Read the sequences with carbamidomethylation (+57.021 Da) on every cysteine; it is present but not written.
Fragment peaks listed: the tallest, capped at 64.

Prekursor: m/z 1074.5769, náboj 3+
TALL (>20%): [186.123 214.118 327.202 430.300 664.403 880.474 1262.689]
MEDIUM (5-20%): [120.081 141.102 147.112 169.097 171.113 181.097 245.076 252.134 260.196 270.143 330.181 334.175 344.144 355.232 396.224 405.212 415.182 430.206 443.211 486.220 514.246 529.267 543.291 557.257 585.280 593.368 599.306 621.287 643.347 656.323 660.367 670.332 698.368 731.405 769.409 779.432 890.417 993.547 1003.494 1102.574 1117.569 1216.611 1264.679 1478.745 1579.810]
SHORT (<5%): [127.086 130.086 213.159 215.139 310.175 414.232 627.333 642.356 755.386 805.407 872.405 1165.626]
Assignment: NVLSFVAAADEVVIITTSEPTAITDAYGIIK
ID confidence: very high
Mods: none
Elemental formula: C146H237N33O48
Theoretical neutral mass: 3220.7119 Da
Error: -0.9 ppm
Bond coverage: 18 of 30
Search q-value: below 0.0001
Protein match: CobQ/CobB/MinD/ParA nucleotide binding domain-containing protein (HMPREF9195_01577, A0AA87TG75)
Measured neutral mass: 3220.709 Da
Stretches of unproven order: N1-V2, F5-V6, A8-V12, V13-T16, S18-E19, T21-A22, G28-I29
Marked peaks:
1262.69: y12+
186.12: a2+
214.12: b2+
880.47: y8+
327.20: b3+
430.30: y4+
664.40: y6+
396.22: b4-H2O+
1478.75: y14+
260.20: y2+
593.37: y5+
543.29: b5-H2O+
443.21: int DEVV
344.14: int DEV
147.11: y1+
120.08: imm. F
270.14: int PTA
252.13: int PTA-H2O
660.37: b6+
171.11: int VA
779.43: y7+
1216.61: b12+
405.21: int SFVA
245.08: int DE
993.55: y9+
334.18: int SFV
643.35: b6-NH3+
731.41: b7+
415.18: int ADEV
1579.81: y15+
130.09: y1-NH3+
642.36: b6-H2O+
213.16: int VL
1165.63: y11+
310.18: b3-NH3+
414.23: b4+
215.14: int IT

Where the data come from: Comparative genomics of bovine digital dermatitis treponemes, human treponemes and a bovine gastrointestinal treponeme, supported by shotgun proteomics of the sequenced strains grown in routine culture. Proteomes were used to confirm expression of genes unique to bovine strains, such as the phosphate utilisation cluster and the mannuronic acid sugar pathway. Conditions of this sample: material: cell pellet. Proteins were digested with trypsin. Acquisition instrument: Q Exactive.